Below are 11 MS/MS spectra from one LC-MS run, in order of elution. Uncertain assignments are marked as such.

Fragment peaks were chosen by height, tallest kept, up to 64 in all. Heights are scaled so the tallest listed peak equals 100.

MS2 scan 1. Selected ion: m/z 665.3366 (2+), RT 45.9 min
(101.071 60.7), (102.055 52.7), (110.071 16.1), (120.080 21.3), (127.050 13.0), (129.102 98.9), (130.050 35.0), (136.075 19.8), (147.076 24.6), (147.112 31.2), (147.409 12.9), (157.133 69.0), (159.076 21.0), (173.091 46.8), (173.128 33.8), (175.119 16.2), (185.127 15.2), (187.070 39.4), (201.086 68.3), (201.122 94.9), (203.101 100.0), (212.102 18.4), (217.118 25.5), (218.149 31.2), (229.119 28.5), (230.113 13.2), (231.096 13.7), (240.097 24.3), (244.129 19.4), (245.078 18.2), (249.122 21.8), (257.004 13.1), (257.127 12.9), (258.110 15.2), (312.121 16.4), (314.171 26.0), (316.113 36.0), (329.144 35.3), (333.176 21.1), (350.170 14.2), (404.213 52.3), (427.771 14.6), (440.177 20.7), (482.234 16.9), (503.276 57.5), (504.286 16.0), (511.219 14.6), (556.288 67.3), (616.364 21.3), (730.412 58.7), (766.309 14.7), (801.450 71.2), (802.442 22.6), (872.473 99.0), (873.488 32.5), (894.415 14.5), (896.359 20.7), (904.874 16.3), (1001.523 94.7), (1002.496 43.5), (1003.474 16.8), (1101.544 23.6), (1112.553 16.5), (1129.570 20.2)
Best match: AEQEAANIVADAK, probability 99%
Calculated mass: 1328.6572 Da; Explained intensity: 55%; Taxon: Blautia producta; Measured neutral mass: 1328.659 Da; Cleavage: one end was not made by the enzyme; Residues whose order the peaks leave open: A1-E2
Interpreted peaks: {"y1 +K": 147.112, "y2 +A": 218.149, "y3 +D": 333.176, "y4 +A": 404.213, "y5 +V": 503.276, "y6 +I": 616.364, "y7 +N": 730.412, "y8 +A": 801.450, "y9 +A": 872.473, "y10 +E": 1001.523, "b2 +AE": 201.086, "b3 +Q": 329.144, "y1-H2O": 129.102, "y2-NH3": 201.122, "y11-NH3": 1112.553, "y11-H2O²⁺": 556.288, "b3-NH3": 312.121, "b4-H2O": 440.177, "a2": 173.091, "int(AD-CO)": 159.076, "int(AD)": 187.070, "imm Q": 101.071, "imm E": 102.055}

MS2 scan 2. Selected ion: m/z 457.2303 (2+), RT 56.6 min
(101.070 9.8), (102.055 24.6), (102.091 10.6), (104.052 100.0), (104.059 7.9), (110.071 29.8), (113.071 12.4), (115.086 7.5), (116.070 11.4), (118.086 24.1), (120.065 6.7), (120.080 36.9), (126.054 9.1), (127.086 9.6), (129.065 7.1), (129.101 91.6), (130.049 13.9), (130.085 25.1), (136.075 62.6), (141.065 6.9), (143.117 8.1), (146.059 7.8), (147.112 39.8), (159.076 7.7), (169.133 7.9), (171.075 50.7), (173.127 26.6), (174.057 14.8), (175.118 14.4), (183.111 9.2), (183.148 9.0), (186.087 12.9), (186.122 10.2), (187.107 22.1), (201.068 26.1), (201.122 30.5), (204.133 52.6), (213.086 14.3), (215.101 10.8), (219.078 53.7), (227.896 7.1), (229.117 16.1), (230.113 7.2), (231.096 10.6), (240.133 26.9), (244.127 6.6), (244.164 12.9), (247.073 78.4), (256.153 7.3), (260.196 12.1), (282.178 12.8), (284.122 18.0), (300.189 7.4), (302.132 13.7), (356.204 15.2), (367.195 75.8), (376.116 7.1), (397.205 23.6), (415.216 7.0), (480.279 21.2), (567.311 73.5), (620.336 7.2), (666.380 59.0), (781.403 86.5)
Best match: MDVSLYGK picked at isotope +1, probability 99%
Calculated mass: 911.4423 Da; Explained intensity: 64%; Taxon: Blautia producta; Measured neutral mass: 912.446 Da (M+1 peak); Residues whose order the peaks leave open: none
Interpreted peaks: {"y1 +K": 147.112, "y2 +G": 204.133, "y3 +Y": 367.195, "y4 +L": 480.279, "y5 +S": 567.311, "y6 +V": 666.380, "y7 +D": 781.403, "b2 +MD": 247.073, "y1-H2O": 129.101, "y1-NH3": 130.085, "y2-H2O": 186.122, "y2-NH3": 187.107, "a2": 219.078, "int(SL-CO)": 173.127, "int(SL-H2O)": 183.111, "int(SL)": 201.122, "int(DV)": 215.101, "int(VSL-H2O)": 282.178, "int(DVS-H2O)": 284.122, "int(VSL)": 300.189, "int(DVS)": 302.132, "int(DVSL)": 415.216, "imm M": 104.052, "imm Y": 136.075}

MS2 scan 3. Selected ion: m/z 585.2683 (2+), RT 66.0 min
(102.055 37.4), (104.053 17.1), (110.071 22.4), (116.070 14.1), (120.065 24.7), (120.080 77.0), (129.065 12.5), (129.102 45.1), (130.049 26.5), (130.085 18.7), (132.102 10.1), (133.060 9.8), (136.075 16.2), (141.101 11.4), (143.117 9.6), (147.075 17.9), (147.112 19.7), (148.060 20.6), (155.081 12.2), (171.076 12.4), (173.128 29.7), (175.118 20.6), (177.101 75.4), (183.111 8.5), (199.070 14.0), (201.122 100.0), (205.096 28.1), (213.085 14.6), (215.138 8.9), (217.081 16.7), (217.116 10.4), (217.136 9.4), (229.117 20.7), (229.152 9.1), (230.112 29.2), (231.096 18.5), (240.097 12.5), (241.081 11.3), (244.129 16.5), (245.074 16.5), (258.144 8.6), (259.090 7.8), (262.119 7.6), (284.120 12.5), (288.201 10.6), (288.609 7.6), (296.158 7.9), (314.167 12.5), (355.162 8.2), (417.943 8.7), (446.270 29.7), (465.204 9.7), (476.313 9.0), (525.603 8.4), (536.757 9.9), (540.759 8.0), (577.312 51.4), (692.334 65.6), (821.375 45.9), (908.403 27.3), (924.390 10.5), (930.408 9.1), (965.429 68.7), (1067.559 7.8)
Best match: GFGSEN(deam)MSAIR, probability 99%
Calculated mass: 1168.5183 Da; Explained intensity: 41%; Taxon: Blautia producta; Measured neutral mass: 1168.522 Da; Residues whose order the peaks leave open: G1-F2, S8-A9
Interpreted peaks: {"y1 +R": 175.118, "y2 +I": 288.201, "y4 +SA": 446.270, "y5 +M": 577.312, "y6 +N(deam)": 692.334, "y7 +E": 821.375, "y8 +S": 908.403, "y9 +G": 965.429, "b2 +GF": 205.096, "b3 +G": 262.119, "a2": 177.101, "imm E": 102.055, "imm M": 104.053, "imm F": 120.080}

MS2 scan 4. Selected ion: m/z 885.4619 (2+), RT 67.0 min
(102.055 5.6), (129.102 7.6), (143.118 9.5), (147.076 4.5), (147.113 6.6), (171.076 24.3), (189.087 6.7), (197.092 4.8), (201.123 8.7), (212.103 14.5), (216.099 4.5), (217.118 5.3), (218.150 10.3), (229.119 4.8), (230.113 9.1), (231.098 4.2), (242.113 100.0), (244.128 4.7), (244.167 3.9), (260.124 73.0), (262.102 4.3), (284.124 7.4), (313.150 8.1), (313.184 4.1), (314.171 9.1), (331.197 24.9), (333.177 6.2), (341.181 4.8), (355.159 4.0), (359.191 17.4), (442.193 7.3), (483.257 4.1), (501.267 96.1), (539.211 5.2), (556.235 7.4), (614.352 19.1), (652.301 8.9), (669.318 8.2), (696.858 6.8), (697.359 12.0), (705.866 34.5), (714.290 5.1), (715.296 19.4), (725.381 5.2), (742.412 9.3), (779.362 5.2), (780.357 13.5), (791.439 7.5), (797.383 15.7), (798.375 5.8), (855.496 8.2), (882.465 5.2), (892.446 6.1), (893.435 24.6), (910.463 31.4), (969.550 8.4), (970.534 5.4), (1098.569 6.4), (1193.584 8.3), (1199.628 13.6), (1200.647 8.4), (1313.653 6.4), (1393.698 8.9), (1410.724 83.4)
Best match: STAVPNTENLQIPADAK picked at isotope +1, probability 99%
Calculated mass: 1767.9003 Da; Explained intensity: 72%; Taxon: Blautia producta; Measured neutral mass: 1768.909 Da (M+1 peak); Residues whose order the peaks leave open: S1-T2, P5-N6, T7-N9, P13-A14
Interpreted peaks: {"y1 +K": 147.113, "y2 +A": 218.150, "y3 +D": 333.177, "y5 +PA": 501.267, "y6 +I": 614.352, "y7 +Q": 742.412, "y8 +L": 855.496, "y11 +TEN": 1199.628, "y13 +PN": 1410.724, "y13²⁺": 705.866, "b2 +ST": 189.087, "b3 +A": 260.124, "b4 +V": 359.191, "y1-H2O": 129.102, "y2-NH3": 201.123, "y5-H2O": 483.257, "y7-NH3": 725.381, "y13-NH3": 1393.698, "y13-H2O²⁺": 696.858, "y13-NH3²⁺": 697.359, "b2-H2O": 171.076, "b3-H2O": 242.113, "b4-H2O": 341.181, "a4": 331.197, "int(PN)": 212.103, "int(NT)": 216.099, "int(TE)": 231.098, "int(PAD)": 284.124, "int(PNT)": 313.150, "int(PADA)": 355.159, "int(PNTE)": 442.193, "int(PNTEN)": 556.235, "int(PNTENL)": 669.318, "imm E": 102.055}

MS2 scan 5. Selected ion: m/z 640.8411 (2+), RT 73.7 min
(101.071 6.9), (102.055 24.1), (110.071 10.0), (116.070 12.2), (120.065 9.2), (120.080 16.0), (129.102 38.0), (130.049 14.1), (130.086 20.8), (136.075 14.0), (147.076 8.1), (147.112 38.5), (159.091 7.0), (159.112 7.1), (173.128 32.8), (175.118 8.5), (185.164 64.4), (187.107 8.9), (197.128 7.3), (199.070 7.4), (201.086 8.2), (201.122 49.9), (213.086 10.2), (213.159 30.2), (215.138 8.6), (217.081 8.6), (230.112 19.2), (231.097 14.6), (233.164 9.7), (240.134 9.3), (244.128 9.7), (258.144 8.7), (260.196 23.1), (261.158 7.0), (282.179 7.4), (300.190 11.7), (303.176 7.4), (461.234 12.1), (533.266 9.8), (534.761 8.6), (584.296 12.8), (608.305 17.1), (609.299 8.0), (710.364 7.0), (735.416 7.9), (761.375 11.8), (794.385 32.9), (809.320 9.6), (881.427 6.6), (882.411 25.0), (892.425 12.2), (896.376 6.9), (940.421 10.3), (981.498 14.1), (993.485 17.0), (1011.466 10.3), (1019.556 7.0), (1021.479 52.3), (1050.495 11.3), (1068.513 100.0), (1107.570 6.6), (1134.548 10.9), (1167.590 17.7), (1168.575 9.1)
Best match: IVSVGDAVEEIK with a sodium ion in place of a proton (+21.982 Da); the site is not settled, probability 90%
Taxon: Blautia producta; Measured neutral mass: 1279.668 Da
Interpreted peaks: {"y1 +K": 147.112, "y2 +I": 260.196, "y6": 710.364, "y8 +GD": 882.411, "y10 +SV": 1068.513, "y10²⁺": 534.761, "y11 +V": 1167.590, "y11²⁺": 584.296, "b2 +IV": 213.159, "b3 +S": 300.190, "b9": 892.425, "b10 +E": 1021.479, "b11 +I": 1134.548, "y1-H2O": 129.102, "y1-NH3": 130.086, "y10-H2O": 1050.495, "b3-H2O": 282.179, "a2": 185.164, "a10": 993.485, "int(VS-CO)": 159.112, "int(VS)": 187.107, "int(SVG)": 244.128, "imm E": 102.055}

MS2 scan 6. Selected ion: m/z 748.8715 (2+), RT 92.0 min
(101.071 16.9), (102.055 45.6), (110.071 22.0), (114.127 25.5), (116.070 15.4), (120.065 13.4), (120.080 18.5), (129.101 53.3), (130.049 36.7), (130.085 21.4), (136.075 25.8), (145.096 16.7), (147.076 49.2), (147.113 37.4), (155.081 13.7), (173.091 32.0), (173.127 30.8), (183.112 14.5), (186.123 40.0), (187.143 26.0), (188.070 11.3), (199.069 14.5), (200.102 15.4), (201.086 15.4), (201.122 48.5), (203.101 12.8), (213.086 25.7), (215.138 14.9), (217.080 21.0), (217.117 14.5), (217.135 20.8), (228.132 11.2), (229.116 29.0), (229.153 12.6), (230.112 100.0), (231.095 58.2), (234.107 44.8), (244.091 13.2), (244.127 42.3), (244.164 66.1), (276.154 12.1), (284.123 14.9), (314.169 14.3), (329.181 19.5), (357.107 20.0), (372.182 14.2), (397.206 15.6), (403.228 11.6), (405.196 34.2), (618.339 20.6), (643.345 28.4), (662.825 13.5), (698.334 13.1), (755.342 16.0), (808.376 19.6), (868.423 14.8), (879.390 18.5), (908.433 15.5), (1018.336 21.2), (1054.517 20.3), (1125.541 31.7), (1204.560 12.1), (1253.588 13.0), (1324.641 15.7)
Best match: TAAQAWLDALGTEK with a sodium ion in place of a proton (+21.982 Da) (unlocalised), probability 90%
Taxon: Blautia producta; Measured neutral mass: 1495.728 Da
Interpreted peaks: {"y1 +K": 147.113, "y2 +E": 276.154, "y6": 618.339, "y7 +D(na)": 755.342, "y8 +L": 868.423, "y9 +W": 1054.517, "y10 +A": 1125.541, "y11 +Q": 1253.588, "y12 +A": 1324.641, "y12²⁺": 662.825, "y13²⁺ +A": 698.334, "b2 +TA": 173.091, "b3 +A": 244.127, "b4 +Q": 372.182, "b8": 879.390, "y1-H2O": 129.101, "y1-NH3": 130.085, "b2-H2O": 155.081, "b12-NH3": 1204.560, "a2": 145.096, "imm Q": 101.071, "imm E": 102.055}

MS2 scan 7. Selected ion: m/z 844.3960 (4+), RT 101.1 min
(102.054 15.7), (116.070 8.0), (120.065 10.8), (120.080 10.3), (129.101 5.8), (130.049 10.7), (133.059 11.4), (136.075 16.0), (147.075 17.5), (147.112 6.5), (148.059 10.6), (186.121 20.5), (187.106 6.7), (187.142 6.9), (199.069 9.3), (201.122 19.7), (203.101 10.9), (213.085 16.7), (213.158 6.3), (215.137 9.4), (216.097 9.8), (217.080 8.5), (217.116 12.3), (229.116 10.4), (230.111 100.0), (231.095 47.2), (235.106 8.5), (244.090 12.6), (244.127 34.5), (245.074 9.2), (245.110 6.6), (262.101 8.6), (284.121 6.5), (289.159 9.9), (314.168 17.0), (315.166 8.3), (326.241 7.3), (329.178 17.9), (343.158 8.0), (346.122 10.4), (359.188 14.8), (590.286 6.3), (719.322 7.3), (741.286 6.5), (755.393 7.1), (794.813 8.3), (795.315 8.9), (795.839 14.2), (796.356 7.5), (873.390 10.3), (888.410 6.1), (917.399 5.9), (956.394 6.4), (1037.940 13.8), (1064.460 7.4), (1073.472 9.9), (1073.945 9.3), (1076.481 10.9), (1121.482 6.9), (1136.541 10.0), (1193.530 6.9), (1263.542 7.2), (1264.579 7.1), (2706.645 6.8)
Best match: AGDVDIALTSATIATNDIDGM(ox)HVEEVESVDNR picked at isotope +1, probability 85%
Calculated mass: 3372.5627 Da; Explained intensity: 17%; Taxon: Blautia producta; Measured neutral mass: 3373.555 Da (M+1 peak); Residues whose order the peaks leave open: A1-D3, D5-L8, T9-I13, T15-V23, E24-V26, S28-D30, N31-R32
Interpreted peaks: {"y2 +NR": 289.159, "y5 +SVD": 590.286, "y6 +E": 719.322, "y9 +EEV": 1076.481, "y18²⁺": 1037.940, "y19²⁺ +A": 1073.472, "b3 +AGD": 244.090, "b4 +V": 343.158, "b8": 755.393, "y19-H2O²⁺": 1064.460, "y20-NH3²⁺": 1121.482, "a3": 216.097, "a4": 315.166, "imm E": 102.054}

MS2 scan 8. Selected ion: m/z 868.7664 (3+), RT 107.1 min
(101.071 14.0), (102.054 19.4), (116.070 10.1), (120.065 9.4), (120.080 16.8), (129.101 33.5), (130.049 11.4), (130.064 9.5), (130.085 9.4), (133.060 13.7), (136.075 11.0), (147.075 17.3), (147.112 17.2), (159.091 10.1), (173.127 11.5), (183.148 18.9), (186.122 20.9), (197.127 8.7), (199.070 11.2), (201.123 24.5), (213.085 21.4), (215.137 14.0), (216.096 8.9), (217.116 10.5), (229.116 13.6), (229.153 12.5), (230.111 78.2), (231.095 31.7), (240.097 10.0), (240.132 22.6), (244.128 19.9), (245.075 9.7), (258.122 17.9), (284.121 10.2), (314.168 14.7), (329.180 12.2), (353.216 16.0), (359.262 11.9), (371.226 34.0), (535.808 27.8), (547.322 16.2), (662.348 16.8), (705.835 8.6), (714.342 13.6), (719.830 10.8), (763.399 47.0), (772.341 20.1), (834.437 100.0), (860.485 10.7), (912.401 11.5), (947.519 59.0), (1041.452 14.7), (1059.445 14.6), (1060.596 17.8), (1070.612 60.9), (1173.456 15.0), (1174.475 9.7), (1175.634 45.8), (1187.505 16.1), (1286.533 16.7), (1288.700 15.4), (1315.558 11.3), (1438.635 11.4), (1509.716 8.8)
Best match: EKLPDMSEEQQLDLLATDGMLVK picked at isotope +1, probability 98%
Calculated mass: 2602.2870 Da; Explained intensity: 53%; Taxon: Blautia producta; Measured neutral mass: 2603.277 Da (M+1 peak); Residues whose order the peaks leave open: E1-L3, P4-M6, S7-E9, G19-M20, L21-V22
Interpreted peaks: {"y1 +K": 147.112, "y3 +LV": 359.262, "y5 +GM": 547.322, "y6 +D": 662.348, "y7 +T": 763.399, "y8 +A": 834.437, "y9 +L": 947.519, "y10 +L": 1060.596, "y11 +D": 1175.634, "y12 +L": 1288.700, "b3 +EKL": 371.226, "b6 +PDM": 714.342, "b9 +SEE": 1059.445, "b10 +Q": 1187.505, "b11 +Q": 1315.558, "b13²⁺ +LD": 772.341, "y1-H2O": 129.101, "y1-NH3": 130.085, "y2-NH3": 229.153, "b2-H2O": 240.132, "b3-H2O": 353.216, "b8-H2O": 912.401, "b9-H2O": 1041.452, "b12-H2O²⁺": 705.835, "a1": 102.054, "int(LD-CO)": 201.123, "int(PD)": 213.085, "int(LD)": 229.116, "imm Q": 101.071}

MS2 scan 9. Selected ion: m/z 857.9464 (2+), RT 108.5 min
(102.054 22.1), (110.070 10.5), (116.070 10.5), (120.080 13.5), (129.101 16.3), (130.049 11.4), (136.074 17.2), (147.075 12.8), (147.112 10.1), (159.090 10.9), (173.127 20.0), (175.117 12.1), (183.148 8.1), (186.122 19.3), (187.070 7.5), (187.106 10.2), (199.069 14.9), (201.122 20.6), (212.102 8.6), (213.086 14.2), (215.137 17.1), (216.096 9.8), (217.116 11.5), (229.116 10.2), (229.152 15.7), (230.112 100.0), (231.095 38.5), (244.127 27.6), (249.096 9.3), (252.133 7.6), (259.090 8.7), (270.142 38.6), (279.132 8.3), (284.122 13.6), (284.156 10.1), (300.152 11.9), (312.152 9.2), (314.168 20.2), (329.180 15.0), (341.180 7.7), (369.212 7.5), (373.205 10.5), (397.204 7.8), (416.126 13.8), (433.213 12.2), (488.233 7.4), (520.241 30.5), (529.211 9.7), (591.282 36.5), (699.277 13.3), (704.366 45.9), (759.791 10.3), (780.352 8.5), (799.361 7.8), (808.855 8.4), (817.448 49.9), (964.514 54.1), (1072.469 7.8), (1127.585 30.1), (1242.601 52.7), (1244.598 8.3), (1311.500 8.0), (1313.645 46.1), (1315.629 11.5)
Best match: VSTLADYFIIASGSNR picked at isotope +1, probability 99%
Calculated mass: 1712.8733 Da; Explained intensity: 43%; Taxon: Blautia producta; Measured neutral mass: 1713.878 Da (M+1 peak); Residues whose order the peaks leave open: V1-S2, T3-L4, G13-N15
Interpreted peaks: {"y1 +R": 175.117, "y4 +GSN": 433.213, "y5 +S": 520.241, "y6 +A": 591.282, "y7 +I": 704.366, "y8 +I": 817.448, "y9 +F": 964.514, "y10 +Y": 1127.585, "y11 +D": 1242.601, "y12 +A": 1313.645, "b2 +VS": 187.106, "b3-H2O": 270.142, "int(ASG)": 216.096, "int(LAD)": 300.152, "int(IASG)": 329.180, "int(STLA)": 373.205, "imm F": 120.080, "imm Y": 136.074}

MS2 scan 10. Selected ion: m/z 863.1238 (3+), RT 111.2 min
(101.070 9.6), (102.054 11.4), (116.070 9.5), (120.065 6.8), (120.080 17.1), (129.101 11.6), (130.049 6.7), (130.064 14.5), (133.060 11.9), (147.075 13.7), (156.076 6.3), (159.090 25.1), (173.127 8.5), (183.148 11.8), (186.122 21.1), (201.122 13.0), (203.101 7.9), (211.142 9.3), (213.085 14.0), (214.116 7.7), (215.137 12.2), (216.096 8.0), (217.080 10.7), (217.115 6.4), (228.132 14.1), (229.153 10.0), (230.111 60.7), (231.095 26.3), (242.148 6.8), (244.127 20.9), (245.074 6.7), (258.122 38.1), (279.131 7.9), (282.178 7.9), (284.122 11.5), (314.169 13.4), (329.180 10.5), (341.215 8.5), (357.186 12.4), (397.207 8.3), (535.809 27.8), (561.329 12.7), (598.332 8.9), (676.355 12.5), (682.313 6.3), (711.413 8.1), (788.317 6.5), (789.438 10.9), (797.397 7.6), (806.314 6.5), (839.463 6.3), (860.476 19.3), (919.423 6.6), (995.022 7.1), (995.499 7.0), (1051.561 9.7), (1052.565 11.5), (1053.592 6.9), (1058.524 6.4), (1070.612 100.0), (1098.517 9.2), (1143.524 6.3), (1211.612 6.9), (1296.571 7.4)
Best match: WAVQLIQSN(deam)FDNVPLALDTANKK picked at isotope +1, probability 50%; WAVQLIQSNFDN(deam)VPLALDTANKK picked at isotope +1, probability 35%
Taxon: Blautia producta; Measured neutral mass: 2586.350 Da (M+1 peak)
Interpreted peaks for the leading candidate: {"y5": 561.329, "y6 +D": 676.355, "y7 +L": 789.438, "y8 +A": 860.476, "y10 +PL": 1070.612, "y10²⁺": 535.809, "y18²⁺": 995.022, "y19²⁺ +L": 1051.561, "b2 +WA": 258.122, "b3 +V": 357.186, "b5 +QL": 598.332, "b6 +I": 711.413, "b7 +Q": 839.463, "y1-H2O": 129.101, "y10-NH3": 1053.592, "b22-H2O²⁺": 1211.612, "int(PLA)": 282.178, "int(IQS)": 329.180, "int(VQL)": 341.215, "imm Q": 101.070, "imm F": 120.080, "imm W": 159.090}

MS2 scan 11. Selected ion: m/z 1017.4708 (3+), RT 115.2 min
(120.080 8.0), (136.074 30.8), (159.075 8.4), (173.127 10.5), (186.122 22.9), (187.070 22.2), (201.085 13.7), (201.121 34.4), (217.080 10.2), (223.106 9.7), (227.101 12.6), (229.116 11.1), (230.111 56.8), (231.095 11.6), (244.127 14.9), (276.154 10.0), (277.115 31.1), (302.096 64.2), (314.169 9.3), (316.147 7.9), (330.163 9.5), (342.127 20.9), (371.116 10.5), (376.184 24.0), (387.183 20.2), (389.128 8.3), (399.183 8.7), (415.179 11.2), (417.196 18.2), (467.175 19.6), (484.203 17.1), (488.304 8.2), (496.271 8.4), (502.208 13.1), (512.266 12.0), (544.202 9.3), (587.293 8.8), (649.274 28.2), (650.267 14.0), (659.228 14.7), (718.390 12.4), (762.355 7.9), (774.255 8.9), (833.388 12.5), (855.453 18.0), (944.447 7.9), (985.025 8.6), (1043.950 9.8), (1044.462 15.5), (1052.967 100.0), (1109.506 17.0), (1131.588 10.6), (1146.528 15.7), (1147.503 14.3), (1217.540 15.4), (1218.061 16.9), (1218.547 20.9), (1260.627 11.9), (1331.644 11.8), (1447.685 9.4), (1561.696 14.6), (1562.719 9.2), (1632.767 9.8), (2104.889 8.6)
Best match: GEDISITDIPEDMADDAELYHTELVEK picked at isotope +2, probability 99%
Calculated mass: 3047.3805 Da; Explained intensity: 50%; Taxon: Blautia producta; Measured neutral mass: 3049.391 Da (M+2 peak); Residues whose order the peaks leave open: G1-E2, T7-D8, P10-M13, A14-A17, L19-Y20, T22-E23, L24-V25, E26-K27
Interpreted peaks: {"y2 +EK": 276.154, "y4 +LV": 488.304, "y6 +TE": 718.390, "y7 +H": 855.453, "y9 +LY": 1131.588, "y10 +E": 1260.627, "y14": 1632.767, "y18": 2104.889, "y18²⁺": 1052.967, "y19²⁺ +I": 1109.506, "y21²⁺ +TD": 1217.540, "b2 +GE": 187.070, "b3 +D": 302.096, "b4 +I": 415.179, "b5 +S": 502.208, "b9": 944.447, "y18-H2O²⁺": 1043.950, "y18-NH3²⁺": 1044.462, "b5-H2O": 484.203, "a2": 159.075, "a4": 387.183, "int(AEL)": 314.169, "int(DIS)": 316.147, "int(ITD)": 330.163, "int(PED)": 342.127, "int(SITD)": 417.196, "int(PEDMA)": 544.202, "int(PEDMAD)": 659.228, "imm Y": 136.074}

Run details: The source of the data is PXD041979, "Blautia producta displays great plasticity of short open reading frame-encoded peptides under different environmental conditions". Species: Blautia producta ATCC 27340 = DSM 2950. Cells were lysed by freeze-thaw in guanidine buffer. Large proteins were depleted by ACN precipitation with NaCl/TFA (acidic) or TEAB (basic). Samples were trypsin-digested for bottom-up C18 nanoLC-MS/MS (Q Exactive Plus, DDA HCD) or run intact by top-down C4 LC-FAIMS-MS/MS (Orbitrap Fusion Lumos). The sample: strain: DSM 2950; genome: CP039126; material: cells; time: exponential phase; medium: YCFA; extract: low-molecular-weight fraction, basic depletion (ACN/TEAB). Protease for the digest: trypsin. Peptide fragmentation: HCD.